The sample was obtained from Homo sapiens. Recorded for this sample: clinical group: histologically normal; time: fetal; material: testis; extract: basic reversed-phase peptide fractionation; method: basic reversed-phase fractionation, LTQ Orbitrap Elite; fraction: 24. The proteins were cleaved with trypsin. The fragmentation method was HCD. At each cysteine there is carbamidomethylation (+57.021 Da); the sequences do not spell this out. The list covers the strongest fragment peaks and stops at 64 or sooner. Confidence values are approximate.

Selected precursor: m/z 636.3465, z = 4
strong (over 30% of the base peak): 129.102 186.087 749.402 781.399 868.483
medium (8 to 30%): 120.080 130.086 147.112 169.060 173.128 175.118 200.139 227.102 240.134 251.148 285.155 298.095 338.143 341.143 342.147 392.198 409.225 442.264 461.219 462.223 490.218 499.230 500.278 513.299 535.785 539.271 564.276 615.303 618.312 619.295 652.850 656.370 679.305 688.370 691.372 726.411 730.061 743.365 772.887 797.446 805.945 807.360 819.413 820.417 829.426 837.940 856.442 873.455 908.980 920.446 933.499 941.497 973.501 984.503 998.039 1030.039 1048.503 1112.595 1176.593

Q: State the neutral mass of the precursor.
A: The m/z less the proton mass (1.00728), all multiplied by 4, is 2541.357 Da.

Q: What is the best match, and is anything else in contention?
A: GQVAKLEAALGEAKKQLQDEM(ox)LR (99%)

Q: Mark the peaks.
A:
175.12	y1 +R
564.28	y4 +EM(ox)L
679.31	y5 +D
807.36	y6 +Q
920.45	y7 +L
1048.50	y8 +Q
1176.59	y9 +K
652.85	y10^2+ +K
688.37	y11^2+ +A
781.40	y13^2+ +GE
837.94	y14^2+ +L
873.46	y15^2+ +A
908.98	y16^2+ +A
973.50	y17^2+ +E
1030.04	y18^2+ +L
186.09	b2 +GQ
285.16	b3 +V
726.41	b7
797.45	b8 +A
868.48	b9 +A
500.28	y4-64
615.30	y5-64
743.37	y6-64
856.44	y7-64
984.50	y8-64
1112.60	y9-64
656.37	y11-64^2+
749.40	y13-64^2+
772.89	y13-17^2+
805.95	y14-64^2+
829.43	y14-17^2+
941.50	y17-64^2+
998.04	y18-64^2+
169.06	b2-17
200.14	internal AK
442.26	internal AKLE

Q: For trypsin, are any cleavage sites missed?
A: 3, C-terminal to K5, K14 and K15.

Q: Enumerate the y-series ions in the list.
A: y1, y4, y5, y6, y7, y8, y9, y10, y11, y13, y14, y15, y16, y17 and y18.